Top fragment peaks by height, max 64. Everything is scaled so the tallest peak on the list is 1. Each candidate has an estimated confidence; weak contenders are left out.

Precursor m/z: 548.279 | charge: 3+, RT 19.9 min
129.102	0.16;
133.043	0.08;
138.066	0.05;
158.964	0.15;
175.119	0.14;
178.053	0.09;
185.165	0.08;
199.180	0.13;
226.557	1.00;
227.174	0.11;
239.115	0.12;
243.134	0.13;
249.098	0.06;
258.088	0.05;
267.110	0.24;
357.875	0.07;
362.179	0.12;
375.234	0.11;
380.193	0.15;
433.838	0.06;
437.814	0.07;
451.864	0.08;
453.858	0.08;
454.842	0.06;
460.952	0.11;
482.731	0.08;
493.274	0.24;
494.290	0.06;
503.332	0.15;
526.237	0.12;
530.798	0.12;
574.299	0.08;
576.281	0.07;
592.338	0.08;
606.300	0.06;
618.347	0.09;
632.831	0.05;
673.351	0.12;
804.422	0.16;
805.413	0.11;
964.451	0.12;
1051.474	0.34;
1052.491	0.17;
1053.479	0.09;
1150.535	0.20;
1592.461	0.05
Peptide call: HELIVSC(cam)GEDKTVR
Reliability: firm
Other candidates: none found
Share of listed intensity explained: 49% | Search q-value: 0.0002 | Neutral mass: 1641.815 Da | Order not fixed by the main ion series: H1-E2, G8-E9, T12-V13
Interpreted peaks:
  133.043 imm C(cam)
  175.119 y(1)
  199.180 LI-CO internal
  227.174 LI internal
  239.115 a(2)
  243.134 EL internal
  249.098 b(2)-H2O
  267.110 b(2)
  362.179 b(3)-H2O
  375.234 y(3)
  380.193 b(3)
  482.731 y(8)++
  493.274 b(4)
  503.332 y(4)
  526.237 y(9)++
  592.338 b(5)
  618.347 y(5)
  804.422 y(7)
  964.451 y(8)
  1051.474 y(9)
  1150.535 y(10)

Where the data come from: Taxon: Fomitopsis pinicola. The peptides come from proteins digested with trypsin. Measurements were performed with Orbitrap Exploris 480 as the instrument.